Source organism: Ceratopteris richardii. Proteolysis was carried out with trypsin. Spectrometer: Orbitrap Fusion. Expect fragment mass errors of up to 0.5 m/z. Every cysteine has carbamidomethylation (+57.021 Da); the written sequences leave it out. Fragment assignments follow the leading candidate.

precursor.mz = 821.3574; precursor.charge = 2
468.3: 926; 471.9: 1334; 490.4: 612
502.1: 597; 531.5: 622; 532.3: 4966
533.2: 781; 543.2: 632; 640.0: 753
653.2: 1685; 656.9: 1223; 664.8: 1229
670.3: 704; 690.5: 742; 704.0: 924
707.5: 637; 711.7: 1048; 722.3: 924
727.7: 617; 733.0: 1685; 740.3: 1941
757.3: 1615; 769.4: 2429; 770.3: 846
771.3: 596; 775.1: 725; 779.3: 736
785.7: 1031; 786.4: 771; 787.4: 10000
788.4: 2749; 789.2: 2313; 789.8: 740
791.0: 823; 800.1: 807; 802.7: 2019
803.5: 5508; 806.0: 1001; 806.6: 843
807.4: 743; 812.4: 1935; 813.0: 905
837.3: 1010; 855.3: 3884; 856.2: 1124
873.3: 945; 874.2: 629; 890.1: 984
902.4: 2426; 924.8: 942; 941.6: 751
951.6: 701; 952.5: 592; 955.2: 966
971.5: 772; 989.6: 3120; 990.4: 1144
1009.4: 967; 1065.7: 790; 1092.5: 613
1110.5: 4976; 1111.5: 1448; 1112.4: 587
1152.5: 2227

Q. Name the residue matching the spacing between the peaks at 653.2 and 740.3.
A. The residue mass of serine (S) is 87.0, which matches the gap of 87.1.

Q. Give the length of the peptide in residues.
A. 15 residues in total.

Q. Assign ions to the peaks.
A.
532.3,y4
690.5,y6 +GT
787.4,y7 +P
902.4,y8 +D
989.6,y9 +S
1152.5,y10 +Y
653.2,b6
740.3,b7 +S
855.3,b8 +D
1009.4,b10 +PG
1110.5,b11 +T
971.5,y9-H2O
722.3,b7-H2O
837.3,b8-H2O
1092.5,b11-H2O
812.4,precursor-H2O++
533.2,y4 13C
788.4,y7 13C
856.2,b8 13C
990.4,y9 13C
1111.5,b11 13C

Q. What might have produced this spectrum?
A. SSEDAYSDPGTPM(ox)LR (confidence 0.99)